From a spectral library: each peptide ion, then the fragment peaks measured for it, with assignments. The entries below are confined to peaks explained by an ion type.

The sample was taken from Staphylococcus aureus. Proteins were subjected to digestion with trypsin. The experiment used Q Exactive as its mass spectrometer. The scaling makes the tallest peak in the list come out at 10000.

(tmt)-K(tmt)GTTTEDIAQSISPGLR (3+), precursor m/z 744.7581
101.0711 302 Q immonium;
155.0812 526 PG internal;
158.0924 175 y1-NH3+;
175.1189 1230 y1+;
200.1024 201 AQ internal;
230.1701 1475 intact tag;
268.1654 215 PGL internal;
425.2503 1315 y4-NH3+;
442.2771 1166 y4+;
512.2821 342 y5-NH3+;
559.4326 255 a1+;
587.4274 354 b1+;
642.3927 794 y6+;
644.4494 190 b2+;
717.5019 367 a3+;
729.4247 1857 y7+;
818.5494 528 a4+;
839.4741 393 y8-H2O+;
840.4584 407 y8-NH3+;
846.5450 634 b4+;
857.4830 1500 y8+;
919.5972 468 a5+;
928.5201 2231 y9+;
947.5921 447 b5+;
1041.6044 1111 y10+;
1048.6404 580 a6+;
1076.6354 997 b6+;
1156.6315 532 y11+;
1173.6514 367 b7-H2O+;
1191.6617 10000 b7+;
1276.7506 334 a8+;
1285.6735 249 y12+;
1304.7462 2042 b8+;
1375.7821 1824 b9+;
1386.7209 203 y13+;
1503.8412 826 b10+;
1572.8621 634 b11-H2O+;
1590.8746 394 b11+
ID confidence: 0.99

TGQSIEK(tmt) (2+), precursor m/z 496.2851
101.0713 4414 Q immonium;
102.0554 192 E immonium;
141.0659 226 b2-H2O+;
159.0764 2181 b2+;
173.1285 706 SI-CO internal;
186.0873 989 GQ internal;
188.1030 242 QS-CO internal;
198.0873 1017 QS-H2O internal;
201.1232 253 SI internal;
216.0980 476 QS internal;
230.1702 2957 intact tag;
255.1087 492 GQS-H2O internal;
259.1400 264 a3+;
269.1244 313 b3-H2O+;
273.1193 385 GQS internal;
287.1349 1173 b3+;
356.1564 1202 b4-H2O+;
357.1398 168 b4-NH3+;
374.1670 506 b4+;
376.2756 5044 y1+;
487.3077 1759 y2-H2O+;
505.3182 10000 y2+;
618.4022 3960 y3+;
687.4240 516 y4-H2O+;
705.4339 6919 y4+;
815.4821 1115 y5-H2O+;
816.4662 464 y5-NH3+;
833.4925 670 y5+
ID confidence: 0.99